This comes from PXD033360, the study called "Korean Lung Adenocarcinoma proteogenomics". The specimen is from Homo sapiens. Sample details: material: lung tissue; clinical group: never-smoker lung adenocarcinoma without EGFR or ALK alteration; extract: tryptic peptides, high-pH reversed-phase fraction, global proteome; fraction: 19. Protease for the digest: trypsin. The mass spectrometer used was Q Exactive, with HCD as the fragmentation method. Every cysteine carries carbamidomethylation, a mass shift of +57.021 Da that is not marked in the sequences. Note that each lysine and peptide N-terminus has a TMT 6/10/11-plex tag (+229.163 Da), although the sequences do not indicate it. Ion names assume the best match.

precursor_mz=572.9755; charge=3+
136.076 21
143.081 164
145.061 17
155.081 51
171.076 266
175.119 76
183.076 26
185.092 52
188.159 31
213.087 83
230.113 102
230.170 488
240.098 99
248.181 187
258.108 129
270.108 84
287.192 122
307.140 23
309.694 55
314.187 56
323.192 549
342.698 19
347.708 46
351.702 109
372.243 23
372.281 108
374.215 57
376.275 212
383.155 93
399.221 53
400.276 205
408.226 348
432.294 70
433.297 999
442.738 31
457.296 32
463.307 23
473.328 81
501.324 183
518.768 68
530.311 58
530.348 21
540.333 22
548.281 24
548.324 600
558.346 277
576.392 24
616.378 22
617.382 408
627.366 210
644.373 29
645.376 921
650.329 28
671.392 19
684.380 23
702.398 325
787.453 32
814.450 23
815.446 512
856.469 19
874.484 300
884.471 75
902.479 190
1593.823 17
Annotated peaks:
376.28: y1
433.30: y2
548.32: y3
323.19: y4 2+
702.40: y5
351.70: y5 2+
408.23: y6 2+
287.19: b1
400.28: b2
501.32: b3
558.35: b4
645.38: b5
815.45: b7
902.48: b8
530.31: y3-H2O
314.19: y4-H2O 2+
342.70: y5-H2O 2+
399.22: y6-H2O 2+
442.74: y7-H2O 2+
540.33: b4-H2O
627.37: b5-H2O
884.47: b8-H2O
372.28: a2
473.33: a3
530.35: a4
617.38: a5
787.45: a7
874.48: a8
143.08: int P[Oxidation]G-CO
145.06: int GS
155.08: int GP
171.08: int P[Oxidation]G
185.09: int PD-CO
213.09: int PD
240.10: int GSP[Oxidation]-H2O
258.11: int GSP[Oxidation]
270.11: int GPD
383.16: int P[Oxidation]GPD
230.17: tag ion
Suggested sequence: GLTGSP[Oxidation]GSP[Oxidation]GPDGK - 30%
Neutral mass: 1715.905 Da